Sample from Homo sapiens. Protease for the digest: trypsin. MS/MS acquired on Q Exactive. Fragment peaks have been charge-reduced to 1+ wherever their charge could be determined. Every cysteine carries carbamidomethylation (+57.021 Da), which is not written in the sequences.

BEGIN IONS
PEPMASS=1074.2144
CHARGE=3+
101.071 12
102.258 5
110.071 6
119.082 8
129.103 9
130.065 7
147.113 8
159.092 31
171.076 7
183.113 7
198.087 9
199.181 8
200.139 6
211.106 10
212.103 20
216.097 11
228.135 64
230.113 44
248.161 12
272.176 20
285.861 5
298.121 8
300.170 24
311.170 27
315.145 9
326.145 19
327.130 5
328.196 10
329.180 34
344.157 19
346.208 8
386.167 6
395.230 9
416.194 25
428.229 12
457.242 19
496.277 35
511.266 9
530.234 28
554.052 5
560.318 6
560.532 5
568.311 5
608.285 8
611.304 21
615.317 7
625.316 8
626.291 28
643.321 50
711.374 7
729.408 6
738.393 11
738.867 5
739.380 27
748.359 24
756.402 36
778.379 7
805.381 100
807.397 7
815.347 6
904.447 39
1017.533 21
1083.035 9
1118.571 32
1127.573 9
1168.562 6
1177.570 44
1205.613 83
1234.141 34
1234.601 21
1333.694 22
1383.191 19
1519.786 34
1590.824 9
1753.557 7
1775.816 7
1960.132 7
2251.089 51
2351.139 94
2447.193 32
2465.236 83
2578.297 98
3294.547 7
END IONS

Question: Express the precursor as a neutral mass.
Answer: First m/z − 1.00728, then × 3: 3219.621 Da.

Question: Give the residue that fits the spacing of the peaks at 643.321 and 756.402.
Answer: Delta = 113.081; match: leucine or isoleucine (L/I) (residue mass 113.084).

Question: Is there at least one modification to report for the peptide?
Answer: No reportable modification.

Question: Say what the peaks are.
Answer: 147.113 = y1; 248.161 = y2; 395.230 = y3; 496.277 = y4; 611.304 = y5; 748.359 = y6; 805.381 = y7; 904.447 = y8; 1017.533 = y9; 1118.571 = y10; 1205.613 = y11; 1333.694 = y12; 1519.786 = y13; 1590.824 = y14; 2251.089 = y21; 2465.236 = y23; 2578.297 = y24; 228.135 = b2; 329.180 = b3; 457.242 = b4; 643.321 = b5; 756.402 = b6; 129.103 = y1-H2O; 2447.193 = y23-H2O; 211.106 = b2-NH3; 311.170 = b3-H2O; 625.316 = b5-H2O; 626.291 = b5-NH3; 738.393 = b6-H2O; 739.380 = b6-NH3; 200.139 = a2; 198.087 = NT-H2O internal; 212.103 = TQ-H2O internal; 216.097 = NT internal; 230.113 = TQ internal; 272.176 = WL-CO internal; 300.170 = WL internal; 315.145 = QW internal; 326.145 = NTQ-H2O internal; 344.157 = NTQ internal; 386.167 = EANA internal; 416.194 = TQW internal; 428.229 = QWL internal; 530.234 = NTQW internal; 101.071 = Q immonium; 110.071 = H immonium; 159.092 = W immonium

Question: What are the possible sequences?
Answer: INTQWLLTSGTTEANAWKSTLVGHDTFTK [0.99]

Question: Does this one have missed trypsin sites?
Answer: 1: after K18.

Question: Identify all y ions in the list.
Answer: y1, y2, y3, y4, y5, y6, y7, y8, y9, y10, y11, y12, y13, y14, y21, y23 and y24.

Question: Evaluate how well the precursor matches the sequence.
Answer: The theoretical m/z is 1074.2140, which gives an error of +0.4 ppm.